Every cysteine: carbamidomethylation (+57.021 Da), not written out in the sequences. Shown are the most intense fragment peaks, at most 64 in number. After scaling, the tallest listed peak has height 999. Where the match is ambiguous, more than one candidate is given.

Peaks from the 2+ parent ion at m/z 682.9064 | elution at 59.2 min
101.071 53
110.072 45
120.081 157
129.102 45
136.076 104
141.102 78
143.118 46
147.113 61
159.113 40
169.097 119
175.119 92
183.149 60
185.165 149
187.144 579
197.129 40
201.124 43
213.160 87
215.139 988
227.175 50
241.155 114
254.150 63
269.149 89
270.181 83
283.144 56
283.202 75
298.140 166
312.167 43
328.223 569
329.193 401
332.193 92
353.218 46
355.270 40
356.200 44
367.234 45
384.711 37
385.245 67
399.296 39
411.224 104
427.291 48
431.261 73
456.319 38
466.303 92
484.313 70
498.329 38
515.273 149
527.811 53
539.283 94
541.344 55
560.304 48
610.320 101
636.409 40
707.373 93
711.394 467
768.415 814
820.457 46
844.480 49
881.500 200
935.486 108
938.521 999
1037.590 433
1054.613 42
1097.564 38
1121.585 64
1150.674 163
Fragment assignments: 175.119 y1 +R, 329.193 y3 +PG, 515.273 y4 +W, 711.394 y6 +PV, 356.200 y6 2+, 768.415 y7 +G, 384.711 y7 2+, 881.500 y8 +L, 938.521 y9 +G, 1037.590 y10 +V, 1150.674 y11 +L, 215.139 b2 +TL, 328.223 b3 +L, 427.291 b4 +V, 484.313 b5 +G, 312.167 y3-NH3, 197.129 b2-H2O, 466.303 b5-H2O, 636.409 b7-H2O, 187.144 a2, 399.296 a4, 456.319 a5, 185.165 int. LV-CO, 213.160 int. LV, 227.175 int. LL, 254.150 int. GPV, 270.181 int. LVG, 367.234 int. LGPV
Shortlist:
1. TLLVGLGPVWPGR (0.99)
Monoisotopic mass: 1363.7976 Da | Explained intensity: 72% | Bonds covered: 9 of 12 | Protein: DUF1688 family protein (H16_B1596, Q0K0U3) | Position in protein: 272-284 | Neutral mass: 1363.798 Da | Residues whose order the peaks leave open: T1-L2, P8-V9, P11-G12

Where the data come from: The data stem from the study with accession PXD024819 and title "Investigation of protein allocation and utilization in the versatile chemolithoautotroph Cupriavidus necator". The sample comes from Cupriavidus necator H16. Sample conditions: strain: H16 (DSM 428); genome: GCA_000009285.2; material: whole cells; setting: chemostat steady state; medium: minimal medium, ammonium limitation (fructose carbon source); dilution rate: 0.25 per hour. Digestion protease: trypsin. These are HCD spectra acquired on Q Exactive HF.